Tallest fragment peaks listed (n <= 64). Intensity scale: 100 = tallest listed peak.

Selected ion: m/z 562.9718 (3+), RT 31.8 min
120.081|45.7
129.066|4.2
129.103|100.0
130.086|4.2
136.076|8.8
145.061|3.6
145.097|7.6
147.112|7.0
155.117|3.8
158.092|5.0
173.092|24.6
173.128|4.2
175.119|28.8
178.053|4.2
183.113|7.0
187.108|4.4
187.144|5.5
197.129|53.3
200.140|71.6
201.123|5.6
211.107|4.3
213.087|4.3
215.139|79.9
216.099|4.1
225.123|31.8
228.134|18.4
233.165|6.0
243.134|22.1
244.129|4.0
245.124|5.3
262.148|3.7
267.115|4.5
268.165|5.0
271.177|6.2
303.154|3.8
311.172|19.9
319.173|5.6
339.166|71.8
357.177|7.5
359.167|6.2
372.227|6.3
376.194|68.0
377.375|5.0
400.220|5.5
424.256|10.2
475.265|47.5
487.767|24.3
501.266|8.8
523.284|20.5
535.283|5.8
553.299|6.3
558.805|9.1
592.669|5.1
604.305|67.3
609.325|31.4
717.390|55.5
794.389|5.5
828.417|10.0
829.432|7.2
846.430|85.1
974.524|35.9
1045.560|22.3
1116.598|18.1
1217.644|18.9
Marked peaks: 175.119 -> y1 +R | 262.148 -> y2 +S | 319.173 -> y3 +G | 376.194 -> y4 +G | 475.265 -> y5 +V | 604.305 -> y6 +E | 717.390 -> y7 +I | 846.430 -> y8 +E | 974.524 -> y9 +K | 487.767 -> y9(2+) | 1045.560 -> y10 +A | 523.284 -> y10(2+) | 1116.598 -> y11 +A | 558.805 -> y11(2+) | 1217.644 -> y12 +T | 609.325 -> y12(2+) | 243.134 -> b2 +EL | 357.177 -> b3 +N | 158.092 -> y1-17 | 245.124 -> y2-17 | 359.167 -> y4-17 | 828.417 -> y8-18 | 225.123 -> b2-18 | 339.166 -> b3-18 | 553.299 -> b5-18 | 215.139 -> a2 | 145.061 -> int GS | 145.097 -> int TA-28 | 173.092 -> int TA | 200.140 -> int AK | 228.134 -> int LN | 244.129 -> int TAA | 271.177 -> int AAK | 372.227 -> int TAAK | 400.220 -> int NITA
Proposed sequence: ELNITAAKEIEVGGSR
Confidence: confident
Other candidates: none found
Calculated mass: 1685.8948 Da
Error: -0.7 ppm
Share of listed intensity explained: 72%
Backbone bonds with an ion: 14 of 15
Protein match: 40S ribosomal protein S7 (RS7, C0H7D8)
Taxon: Salmo salar
Observed mass: 1685.894 Da
Residues the ladder does not order: E1-L2

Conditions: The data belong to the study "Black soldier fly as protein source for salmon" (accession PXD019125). Sampled organism(s): Salmo salar. Sample details: material: skin mucus; time: 7 weeks of feeding. Digestion enzyme: trypsin. These are HCD spectra acquired on Q Exactive.